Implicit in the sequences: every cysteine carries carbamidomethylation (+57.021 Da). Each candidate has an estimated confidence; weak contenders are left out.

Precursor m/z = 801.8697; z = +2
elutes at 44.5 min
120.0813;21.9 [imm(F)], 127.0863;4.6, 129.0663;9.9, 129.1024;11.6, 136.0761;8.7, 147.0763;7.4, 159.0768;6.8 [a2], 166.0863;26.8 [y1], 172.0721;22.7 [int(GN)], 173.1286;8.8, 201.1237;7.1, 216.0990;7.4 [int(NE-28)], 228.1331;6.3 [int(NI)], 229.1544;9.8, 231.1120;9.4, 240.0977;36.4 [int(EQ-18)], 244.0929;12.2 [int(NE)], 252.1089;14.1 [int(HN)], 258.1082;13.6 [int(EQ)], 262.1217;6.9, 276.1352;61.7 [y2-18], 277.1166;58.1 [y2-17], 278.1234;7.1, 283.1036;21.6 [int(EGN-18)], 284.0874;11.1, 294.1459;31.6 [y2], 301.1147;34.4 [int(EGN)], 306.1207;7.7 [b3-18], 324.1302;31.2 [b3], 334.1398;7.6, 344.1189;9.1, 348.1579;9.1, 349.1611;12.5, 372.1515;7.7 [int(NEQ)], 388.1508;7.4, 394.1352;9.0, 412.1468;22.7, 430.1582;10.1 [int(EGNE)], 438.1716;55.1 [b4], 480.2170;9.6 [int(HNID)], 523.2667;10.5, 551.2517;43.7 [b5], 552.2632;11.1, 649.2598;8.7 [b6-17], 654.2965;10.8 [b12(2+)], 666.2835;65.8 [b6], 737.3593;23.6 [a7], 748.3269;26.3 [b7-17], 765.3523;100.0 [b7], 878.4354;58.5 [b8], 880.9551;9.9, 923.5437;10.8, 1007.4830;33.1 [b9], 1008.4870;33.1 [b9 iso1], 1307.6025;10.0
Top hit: GEHNIDVLEGNEQF as its M+2 isotope (99%)
PTMs: none | Calculated mass: 1599.7165 Da | Explained intensity: 80% | Backbone bonds with an ion: 9 of 13 | Protein match: Trypsin (P00761) | Observed mass: 1601.725 Da (M+2 peak) | Residues the ladder does not order: G1-H3, G10-E12

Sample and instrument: The specimen is from Mus musculus. The study aims to find the cleavage site that produces Famsin, the N-terminal cleavage product of the single-transmembrane protein Gm11437. The N-terminal product was purified from the culture medium of Sf9 insect cells infected with Gm11437-FLAG-His. The protein gel band was digested with different protease combinations and analysed by LC-MS/MS to map its sequence. Recorded for this sample: strain: Sf9 cells; material: purified protein from culture medium (gel band); genotype: expression of mouse Gm11437-FLAG-His; extract: in-gel digestion. The protein sample was treated with chymotrypsin for digestion. Instrument of acquisition: Q Exactive.